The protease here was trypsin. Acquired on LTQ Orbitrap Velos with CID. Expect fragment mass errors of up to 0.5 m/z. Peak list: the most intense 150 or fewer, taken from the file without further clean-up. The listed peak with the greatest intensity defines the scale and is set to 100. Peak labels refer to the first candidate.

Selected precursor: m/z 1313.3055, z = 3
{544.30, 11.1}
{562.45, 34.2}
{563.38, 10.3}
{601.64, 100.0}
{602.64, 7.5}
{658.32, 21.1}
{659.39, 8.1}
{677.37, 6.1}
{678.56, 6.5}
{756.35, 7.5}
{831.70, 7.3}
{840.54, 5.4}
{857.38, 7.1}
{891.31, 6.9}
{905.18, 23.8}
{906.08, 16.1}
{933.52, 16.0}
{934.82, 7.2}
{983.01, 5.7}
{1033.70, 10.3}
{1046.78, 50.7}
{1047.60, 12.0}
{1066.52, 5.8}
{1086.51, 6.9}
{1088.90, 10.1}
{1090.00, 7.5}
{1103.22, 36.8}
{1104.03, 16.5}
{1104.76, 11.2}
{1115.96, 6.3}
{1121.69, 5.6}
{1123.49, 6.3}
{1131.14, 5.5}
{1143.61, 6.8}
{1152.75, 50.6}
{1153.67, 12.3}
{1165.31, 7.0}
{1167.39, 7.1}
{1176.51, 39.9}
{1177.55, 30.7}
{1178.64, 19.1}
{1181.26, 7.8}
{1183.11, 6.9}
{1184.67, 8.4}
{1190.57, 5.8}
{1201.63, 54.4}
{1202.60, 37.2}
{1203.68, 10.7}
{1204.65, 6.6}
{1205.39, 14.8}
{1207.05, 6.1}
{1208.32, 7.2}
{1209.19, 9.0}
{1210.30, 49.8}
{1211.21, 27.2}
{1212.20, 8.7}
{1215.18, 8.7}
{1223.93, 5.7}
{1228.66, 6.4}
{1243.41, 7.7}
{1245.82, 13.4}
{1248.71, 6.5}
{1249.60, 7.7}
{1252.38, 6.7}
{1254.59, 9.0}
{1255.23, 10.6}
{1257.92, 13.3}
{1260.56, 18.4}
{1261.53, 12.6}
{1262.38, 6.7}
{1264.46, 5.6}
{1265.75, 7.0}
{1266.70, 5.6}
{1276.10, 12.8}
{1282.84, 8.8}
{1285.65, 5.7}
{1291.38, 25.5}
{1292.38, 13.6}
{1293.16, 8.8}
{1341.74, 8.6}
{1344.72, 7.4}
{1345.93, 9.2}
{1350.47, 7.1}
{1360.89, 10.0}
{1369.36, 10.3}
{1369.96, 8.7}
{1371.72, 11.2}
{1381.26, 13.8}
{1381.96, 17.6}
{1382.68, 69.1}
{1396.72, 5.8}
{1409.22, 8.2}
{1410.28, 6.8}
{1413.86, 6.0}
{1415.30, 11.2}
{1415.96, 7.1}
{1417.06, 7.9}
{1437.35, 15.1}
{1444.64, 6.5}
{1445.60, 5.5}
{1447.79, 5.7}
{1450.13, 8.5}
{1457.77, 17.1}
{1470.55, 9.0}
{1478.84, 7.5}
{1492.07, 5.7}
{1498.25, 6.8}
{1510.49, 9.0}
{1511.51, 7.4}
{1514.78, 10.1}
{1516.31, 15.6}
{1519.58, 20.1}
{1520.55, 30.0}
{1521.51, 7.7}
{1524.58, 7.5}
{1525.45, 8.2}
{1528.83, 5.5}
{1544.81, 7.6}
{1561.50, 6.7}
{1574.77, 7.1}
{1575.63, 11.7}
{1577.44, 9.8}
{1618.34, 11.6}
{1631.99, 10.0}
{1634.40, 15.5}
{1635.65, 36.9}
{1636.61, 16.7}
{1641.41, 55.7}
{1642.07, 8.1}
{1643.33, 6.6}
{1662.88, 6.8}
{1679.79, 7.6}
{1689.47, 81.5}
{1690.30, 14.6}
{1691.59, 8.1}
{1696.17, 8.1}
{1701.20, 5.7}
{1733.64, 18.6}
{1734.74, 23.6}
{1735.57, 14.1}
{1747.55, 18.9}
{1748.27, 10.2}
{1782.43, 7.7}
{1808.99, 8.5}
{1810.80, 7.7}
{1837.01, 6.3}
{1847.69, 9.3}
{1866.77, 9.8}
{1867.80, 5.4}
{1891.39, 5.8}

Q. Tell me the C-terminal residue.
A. Lysine, i.e. K.

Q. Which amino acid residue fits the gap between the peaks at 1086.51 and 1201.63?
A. With a residue mass of 115.03, aspartate (D) matches the gap of 115.12.

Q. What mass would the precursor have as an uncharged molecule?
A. Using (m/z − 1.00728) × 3, the mass is 3936.895 Da.

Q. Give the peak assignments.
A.
- 544.30: y2-18 or b6^2
- 562.45: y2
- 563.38: y2+i
- 601.64: b7^2
- 658.32: b4
- 659.39: b4+i
- 677.37: y3
- 891.31: y5
- 905.18: b12^2
- 933.52: b13^2
- 1046.78: b15^2
- 1086.51: b6
- 1103.22: b16^2
- 1152.75: b17^2
- 1176.51: y7
- 1177.55: y7+i
- 1201.63: b7
- 1202.60: b7+i
- 1210.30: b18^2
- 1291.38: y8
- 1292.38: y8+i
- 1369.36: y20^2
- 1381.96: b20^2
- 1514.78: b10-18
- 1519.58: y9
- 1574.77: b23^2
- 1679.79: b11
- 1733.64: y11
- 1734.74: y11+i
- 1808.99: b12

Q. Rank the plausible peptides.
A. [TMT6plex]-SEPDK[TMT6plex]ADPFSFEGPEIVDC[Nethylmaleimide]DGC[Nethylmaleimide]TIDWK[TMT6plex]
Probability: 99%

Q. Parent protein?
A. Nucleosome assembly protein 1-like 4 (Nap1l4, Q78ZA7), residues 229 to 255.